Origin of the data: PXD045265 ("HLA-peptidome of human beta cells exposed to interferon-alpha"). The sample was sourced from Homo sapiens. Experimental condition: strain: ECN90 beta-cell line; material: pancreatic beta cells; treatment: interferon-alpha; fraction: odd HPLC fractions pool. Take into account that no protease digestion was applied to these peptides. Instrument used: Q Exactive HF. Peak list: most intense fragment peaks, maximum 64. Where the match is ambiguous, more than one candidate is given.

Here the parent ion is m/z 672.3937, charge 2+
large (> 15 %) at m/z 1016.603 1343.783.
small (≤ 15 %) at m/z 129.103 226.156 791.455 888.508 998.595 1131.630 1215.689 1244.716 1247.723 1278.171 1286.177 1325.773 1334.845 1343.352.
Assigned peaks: y1-H2O = 129.103, y6 = 791.455, y8-H2O = 998.595, y8 = 1016.603, y9 = 1131.630, y10 = 1244.716, prec = 1343.783
First choice: VLDPKSKWRSK
Match confidence: 90%
Modifications: none | Formula: C61H102N18O16 | Mass error: +0.5 ppm | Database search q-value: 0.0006 | Organism: Homo sapiens | Order not shown by the fragments: P4-K5, S6-K11